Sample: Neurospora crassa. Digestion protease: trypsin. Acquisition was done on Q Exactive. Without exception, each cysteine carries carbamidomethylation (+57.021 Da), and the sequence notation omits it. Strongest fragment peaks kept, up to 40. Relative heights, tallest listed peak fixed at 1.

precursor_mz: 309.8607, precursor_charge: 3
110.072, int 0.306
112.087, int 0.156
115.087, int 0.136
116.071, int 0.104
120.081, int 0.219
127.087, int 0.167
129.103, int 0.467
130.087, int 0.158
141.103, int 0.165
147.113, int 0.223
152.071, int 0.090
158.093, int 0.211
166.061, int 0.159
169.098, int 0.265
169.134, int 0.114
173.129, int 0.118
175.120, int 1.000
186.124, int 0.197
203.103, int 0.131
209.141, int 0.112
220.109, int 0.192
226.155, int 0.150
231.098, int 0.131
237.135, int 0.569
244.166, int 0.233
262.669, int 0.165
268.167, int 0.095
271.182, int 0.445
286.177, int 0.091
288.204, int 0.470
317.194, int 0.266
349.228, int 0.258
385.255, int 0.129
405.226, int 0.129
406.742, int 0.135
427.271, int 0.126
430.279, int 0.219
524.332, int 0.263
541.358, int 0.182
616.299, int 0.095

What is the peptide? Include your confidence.
KANLALAAR
Confidence: strong, 90%

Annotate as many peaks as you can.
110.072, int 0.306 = ?
112.087, int 0.156 = Imm-R-NH3
115.087, int 0.136 = ?
116.071, int 0.104 = ?
120.081, int 0.219 = ?
127.087, int 0.167 = ?
129.103, int 0.467 = ?
130.087, int 0.158 = ?
141.103, int 0.165 = ?
147.113, int 0.223 = ?
152.071, int 0.090 = ?
158.093, int 0.211 = y1-NH3
166.061, int 0.159 = ?
169.098, int 0.265 = ?
169.134, int 0.114 = ?
173.129, int 0.118 = ?
175.120, int 1.000 = y1
186.124, int 0.197 = ?
203.103, int 0.131 = ?
209.141, int 0.112 = ?
220.109, int 0.192 = ?
226.155, int 0.150 = ?
231.098, int 0.131 = ?
237.135, int 0.569 = ?
244.166, int 0.233 = ?
262.669, int 0.165 = ?
268.167, int 0.095 = ?
271.182, int 0.445 = ?
286.177, int 0.091 = ?
288.204, int 0.470 = ?
317.194, int 0.266 = y3
349.228, int 0.258 = ?
385.255, int 0.129 = ?
405.226, int 0.129 = ?
406.742, int 0.135 = ?
427.271, int 0.126 = b4
430.279, int 0.219 = y4
524.332, int 0.263 = ?
541.358, int 0.182 = ?
616.299, int 0.095 = ?

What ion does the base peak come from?
You are looking at y1 at m/z 175.120, which corresponds to the last residue (R), charge 1+.

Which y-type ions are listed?
y1, y3 and y4.

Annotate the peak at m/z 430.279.
The ion y4 gives the peak at m/z 430.279; it corresponds to the last 4 residues (LAAR), charge 1+.

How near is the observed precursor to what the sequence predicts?
The theoretical m/z is 309.8627, which gives an error of -6.3 ppm.